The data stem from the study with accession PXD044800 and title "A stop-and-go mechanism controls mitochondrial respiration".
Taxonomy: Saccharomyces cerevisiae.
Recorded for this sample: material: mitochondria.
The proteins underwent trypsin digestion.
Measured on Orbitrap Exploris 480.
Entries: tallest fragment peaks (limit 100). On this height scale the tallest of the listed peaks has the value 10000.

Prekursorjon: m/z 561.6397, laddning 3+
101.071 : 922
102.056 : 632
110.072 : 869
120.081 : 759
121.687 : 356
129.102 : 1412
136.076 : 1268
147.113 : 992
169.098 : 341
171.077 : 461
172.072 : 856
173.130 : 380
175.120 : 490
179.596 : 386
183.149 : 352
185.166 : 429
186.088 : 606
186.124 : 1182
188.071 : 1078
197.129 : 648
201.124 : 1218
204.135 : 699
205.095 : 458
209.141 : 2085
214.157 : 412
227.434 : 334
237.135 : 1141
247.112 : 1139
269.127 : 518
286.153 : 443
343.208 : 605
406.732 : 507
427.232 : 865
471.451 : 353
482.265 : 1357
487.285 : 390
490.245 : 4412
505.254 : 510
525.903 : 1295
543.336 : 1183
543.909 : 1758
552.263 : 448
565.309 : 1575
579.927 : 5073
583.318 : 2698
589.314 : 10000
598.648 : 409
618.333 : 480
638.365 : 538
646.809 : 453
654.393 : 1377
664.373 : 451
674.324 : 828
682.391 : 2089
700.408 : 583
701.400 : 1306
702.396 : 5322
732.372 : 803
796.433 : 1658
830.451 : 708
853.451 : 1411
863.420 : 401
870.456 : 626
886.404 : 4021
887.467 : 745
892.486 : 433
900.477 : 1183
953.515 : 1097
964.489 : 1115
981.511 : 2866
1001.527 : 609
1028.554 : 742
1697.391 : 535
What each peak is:
mz,ion
247.112,y2
490.245,y4
589.314,y5
702.396,y6
830.451,y7
887.467,y8
1001.527,y9
286.153,b2
482.265,b4
583.318,b5
682.391,b6
796.433,b7
853.451,b8
427.232,b8²⁺
981.511,b9
406.732,y7-H2O²⁺
870.456,y8-NH3
269.127,b2-NH3
565.309,b5-H2O
664.373,b6-H2O
964.489,b9-NH3
102.056,a1
654.393,a6
953.515,a9
172.072,int. NG
173.130,int. VT-CO
186.088,int. GQ
197.129,int. PV
201.124,int. VT
343.208,int. VSR
101.071,Imm-Q
Candidate peptides:
1. ERPVTVNGQIVSRPM (confidence 0.99)
Mods: none; Error: +2.3 ppm; Matched intensity: 56%; Backbone bonds with an ion: 10 of 14; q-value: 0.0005; Protein match: Dihydrolipoyllysine-residue succinyltransferase component of 2-oxoglutarate dehydrogenase complex, mitochondrial (KGD2, P19262); Protein positions: 412-426; Organism: Saccharomyces cerevisiae; Precursor neutral mass: 1681.897 Da; Termini: one end was not made by the enzyme